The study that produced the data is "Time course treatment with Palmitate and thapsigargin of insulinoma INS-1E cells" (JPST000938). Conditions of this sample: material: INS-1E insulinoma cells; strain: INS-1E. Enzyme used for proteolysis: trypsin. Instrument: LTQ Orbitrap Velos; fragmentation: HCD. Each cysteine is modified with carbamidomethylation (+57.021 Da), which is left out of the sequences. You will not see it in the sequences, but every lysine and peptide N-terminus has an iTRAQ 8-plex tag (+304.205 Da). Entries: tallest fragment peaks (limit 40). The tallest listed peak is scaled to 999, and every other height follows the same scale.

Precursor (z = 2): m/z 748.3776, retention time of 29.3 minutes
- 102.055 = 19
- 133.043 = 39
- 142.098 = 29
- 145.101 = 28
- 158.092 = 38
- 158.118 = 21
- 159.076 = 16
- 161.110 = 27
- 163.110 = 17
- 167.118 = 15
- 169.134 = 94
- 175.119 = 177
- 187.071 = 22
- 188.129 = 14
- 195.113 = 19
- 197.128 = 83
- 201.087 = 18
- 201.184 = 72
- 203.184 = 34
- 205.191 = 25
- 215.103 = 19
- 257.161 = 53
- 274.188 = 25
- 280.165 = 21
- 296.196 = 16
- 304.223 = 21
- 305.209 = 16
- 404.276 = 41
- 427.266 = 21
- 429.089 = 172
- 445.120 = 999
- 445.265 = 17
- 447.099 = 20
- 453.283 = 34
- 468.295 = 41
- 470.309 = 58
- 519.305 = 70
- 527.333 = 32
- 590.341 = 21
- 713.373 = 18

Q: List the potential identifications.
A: VDAECM(ox)PVVR (very high)

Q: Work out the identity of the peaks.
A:
ion	m/z
imm E	102.06
imm C(cam)	133.04
y1-NH3	158.09
y1	175.12
y2-NH3	257.16
y2	274.19
internal PVV	296.20
whole tag	305.21
b1	404.28
y4-NH3	453.28
y4	470.31
b2	519.31
b3	590.34
y6-CH4SO	713.37